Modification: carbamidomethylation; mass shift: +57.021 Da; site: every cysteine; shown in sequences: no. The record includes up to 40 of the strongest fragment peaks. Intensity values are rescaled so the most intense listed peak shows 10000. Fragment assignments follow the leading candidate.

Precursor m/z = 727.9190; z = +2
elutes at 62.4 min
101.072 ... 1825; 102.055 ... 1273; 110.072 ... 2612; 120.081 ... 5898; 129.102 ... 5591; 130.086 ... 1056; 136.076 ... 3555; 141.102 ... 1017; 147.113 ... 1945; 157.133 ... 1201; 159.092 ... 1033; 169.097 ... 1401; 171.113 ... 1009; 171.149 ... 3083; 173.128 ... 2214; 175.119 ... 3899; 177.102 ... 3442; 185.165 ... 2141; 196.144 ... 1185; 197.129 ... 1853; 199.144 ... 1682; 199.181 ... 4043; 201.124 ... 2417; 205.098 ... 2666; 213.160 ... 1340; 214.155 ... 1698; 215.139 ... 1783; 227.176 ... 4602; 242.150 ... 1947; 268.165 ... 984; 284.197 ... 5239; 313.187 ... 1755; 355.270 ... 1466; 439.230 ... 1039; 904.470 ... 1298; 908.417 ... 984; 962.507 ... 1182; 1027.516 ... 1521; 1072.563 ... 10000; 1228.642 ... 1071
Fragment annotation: 175.12 = y_1 | 904.47 = y_8 | 1072.56 = y_10 | 1228.64 = y_12 | 227.18 = b_2 | 284.20 = b_3 | 199.18 = a_2 | 268.17 = int. VPA | 102.06 = immonium E
Assignment: LLGVPATATVEEVR
Est. probability: 90%
Modified residues: none | Error: +6.5 ppm | Intensity explained: 34% | Protein match: J domain-containing protein (PANT1444_LOCUS12632, A0A7S0HSL1) | Organism: Phaeocystis antarctica

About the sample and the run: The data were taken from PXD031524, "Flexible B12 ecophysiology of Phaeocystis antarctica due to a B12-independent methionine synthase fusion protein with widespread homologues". The analysed material came from Phaeocystis antarctica. The peptides come from proteins digested with trypsin. The instrument in this experiment was Q Exactive.